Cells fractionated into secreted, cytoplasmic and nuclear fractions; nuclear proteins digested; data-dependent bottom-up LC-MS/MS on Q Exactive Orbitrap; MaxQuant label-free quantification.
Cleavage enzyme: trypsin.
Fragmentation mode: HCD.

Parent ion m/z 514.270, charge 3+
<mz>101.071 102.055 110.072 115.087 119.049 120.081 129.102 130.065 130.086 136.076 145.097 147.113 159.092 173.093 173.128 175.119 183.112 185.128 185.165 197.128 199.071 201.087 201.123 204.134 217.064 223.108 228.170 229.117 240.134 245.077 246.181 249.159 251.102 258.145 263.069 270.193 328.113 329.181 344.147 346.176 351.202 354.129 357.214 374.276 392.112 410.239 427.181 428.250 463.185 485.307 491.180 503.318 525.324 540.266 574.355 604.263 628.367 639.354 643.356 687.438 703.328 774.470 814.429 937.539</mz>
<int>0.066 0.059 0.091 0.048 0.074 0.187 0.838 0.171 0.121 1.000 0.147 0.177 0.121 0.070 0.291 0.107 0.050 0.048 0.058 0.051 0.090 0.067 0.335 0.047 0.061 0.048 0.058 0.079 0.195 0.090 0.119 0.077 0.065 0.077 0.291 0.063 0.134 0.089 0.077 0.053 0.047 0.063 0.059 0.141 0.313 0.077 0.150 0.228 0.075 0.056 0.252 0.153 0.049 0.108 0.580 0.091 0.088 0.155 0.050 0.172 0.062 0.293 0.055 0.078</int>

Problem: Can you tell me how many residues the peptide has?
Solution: It has 13 residues.

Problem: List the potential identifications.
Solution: M[+15.9949]DEVLYSIAEKVK, 0.99

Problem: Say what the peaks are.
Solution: 102.055 imm(E); 129.102 y1-H2O; 130.086 y1-NH3; 136.076 imm(Y); 147.113 y1; 173.093 AE-CO internal; 173.128 SI-CO internal; 183.112 SI-H2O internal; 185.128 IA internal; 199.071 b2-CH4SO; 201.087 AE internal; 201.123 SI internal; 223.108 YS-CO internal; 228.170 y2-H2O; 229.117 EV internal; 240.134 EK-H2O internal; 245.077 DE internal; 246.181 y2; 251.102 YS internal; 258.145 EK internal; 263.069 b2; 328.113 b3-CH4SO; 329.181 AEK internal; 344.147 DEV internal; 357.214 EKV internal; 374.276 y3; 392.112 b3; 427.181 b4-CH4SO; 428.250 AEKV internal; 463.185 a4; 485.307 y4-H2O; 491.180 b4; 503.318 y4; 540.266 b5-CH4SO; 574.355 y5; 604.263 b5; 687.438 y6; 703.328 b6-CH4SO; 774.470 y7; 937.539 y8